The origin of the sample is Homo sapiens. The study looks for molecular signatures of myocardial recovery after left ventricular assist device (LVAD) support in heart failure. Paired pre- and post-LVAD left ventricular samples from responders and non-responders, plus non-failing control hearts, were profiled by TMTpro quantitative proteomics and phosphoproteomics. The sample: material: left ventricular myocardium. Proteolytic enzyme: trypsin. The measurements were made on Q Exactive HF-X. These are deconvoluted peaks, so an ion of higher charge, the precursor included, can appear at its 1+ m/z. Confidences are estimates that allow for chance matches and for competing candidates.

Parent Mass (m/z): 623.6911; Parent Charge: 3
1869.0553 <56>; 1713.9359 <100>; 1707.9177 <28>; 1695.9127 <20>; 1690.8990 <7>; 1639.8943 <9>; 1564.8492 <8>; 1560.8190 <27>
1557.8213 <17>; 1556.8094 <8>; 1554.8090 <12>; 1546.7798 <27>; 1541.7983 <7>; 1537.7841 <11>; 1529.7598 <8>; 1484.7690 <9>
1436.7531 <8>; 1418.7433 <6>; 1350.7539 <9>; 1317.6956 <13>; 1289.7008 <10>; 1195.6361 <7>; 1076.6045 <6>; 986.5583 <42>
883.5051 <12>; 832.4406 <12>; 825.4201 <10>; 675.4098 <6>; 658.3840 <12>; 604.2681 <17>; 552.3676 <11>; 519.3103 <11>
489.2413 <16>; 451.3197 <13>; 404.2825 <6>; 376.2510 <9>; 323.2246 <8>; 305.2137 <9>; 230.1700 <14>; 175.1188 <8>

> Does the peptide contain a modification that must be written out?
Reportable modification: yes; a TMTpro tag on the N-terminus and a TMTpro tag on K11.

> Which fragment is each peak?
y1	451.3197
y2	552.3676
y5	883.5051
y9	1350.7539
b1	404.2825
b2	519.3103
b3	675.4098
b6	986.5583
b9	1317.6956
b10	1418.7433
b3-NH3	658.3840
a9	1289.7008
p	1869.0553
cleaved tag	305.2137

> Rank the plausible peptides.
(+304.21)-VDRPVDTTETK(+304.21)
Probability correct: 99%

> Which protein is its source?
Titin (TTN, Q8WZ42), residues 1964 to 1974.

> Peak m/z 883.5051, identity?
m/z 883.5051, ion y5, the last 5 residues (TTETK), charge 1+.

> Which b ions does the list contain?
b1, b2, b3, b6, b9 and b10.